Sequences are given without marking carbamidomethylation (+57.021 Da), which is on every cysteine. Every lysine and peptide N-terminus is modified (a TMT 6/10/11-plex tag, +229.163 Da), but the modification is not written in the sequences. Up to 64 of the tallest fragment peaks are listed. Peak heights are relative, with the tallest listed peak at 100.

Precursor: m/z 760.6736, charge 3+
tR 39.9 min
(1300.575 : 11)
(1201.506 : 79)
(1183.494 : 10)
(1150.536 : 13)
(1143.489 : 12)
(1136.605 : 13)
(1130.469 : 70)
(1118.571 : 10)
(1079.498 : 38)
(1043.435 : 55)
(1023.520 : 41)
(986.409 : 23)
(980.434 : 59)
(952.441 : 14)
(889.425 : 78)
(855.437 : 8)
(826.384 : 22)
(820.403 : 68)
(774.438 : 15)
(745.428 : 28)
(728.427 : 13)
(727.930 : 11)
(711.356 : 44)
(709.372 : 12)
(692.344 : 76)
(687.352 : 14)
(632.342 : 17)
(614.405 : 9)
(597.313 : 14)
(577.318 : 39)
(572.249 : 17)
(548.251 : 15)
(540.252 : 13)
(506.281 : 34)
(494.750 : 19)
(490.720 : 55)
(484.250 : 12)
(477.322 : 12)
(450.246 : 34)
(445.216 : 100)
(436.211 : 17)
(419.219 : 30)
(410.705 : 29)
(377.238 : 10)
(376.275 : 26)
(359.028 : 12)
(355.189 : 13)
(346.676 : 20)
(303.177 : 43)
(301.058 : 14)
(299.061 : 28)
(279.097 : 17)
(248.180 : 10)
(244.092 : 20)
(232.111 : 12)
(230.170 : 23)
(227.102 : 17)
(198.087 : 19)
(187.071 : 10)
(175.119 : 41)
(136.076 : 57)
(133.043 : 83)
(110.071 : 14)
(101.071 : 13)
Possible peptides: {"FEADQCVASGCDNFFGAR": 0.99}
Modifications: only the fixed ones; Calculated monoisotopic mass: 2278.9938 Da; Precursor error: +2.2 ppm; Cleavages seen: 16 of 17; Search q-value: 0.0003; Protein match: Glycerol dehydrogenase (DQK91_18100, A0A6P1ZBV2); Organism: Oceanidesulfovibrio marinus; Observed mass: 2278.999 Da
Labelled peaks: 101.071 immonium Q, 133.043 immonium C(cam), 175.119 y1+, 187.071 internal AD, 230.170 tag ion, 244.092 internal DQ, 303.177 y3+, 377.238 b1+, 450.246 y4+, 506.281 b2+, 577.318 b3+, 597.313 y5+, 692.344 b4+, 711.356 y6+, 820.403 b5+, 826.384 y7+, 952.441 a6+, 980.434 b6+, 986.409 y8+, 1043.435 y9+, 1079.498 b7+, 1130.469 y10+, 1150.536 b8+, 1183.494 y11-H2O+, 1201.506 y11+, 1300.575 y12+

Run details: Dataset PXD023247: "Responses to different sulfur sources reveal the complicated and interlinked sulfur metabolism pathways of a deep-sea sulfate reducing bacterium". The sample was obtained from Oceanidesulfovibrio marinus. Sample details: run type: fraction series; strain: CS1; material: cells. The protease used was trypsin. Acquired on Q Exactive Plus with HCD.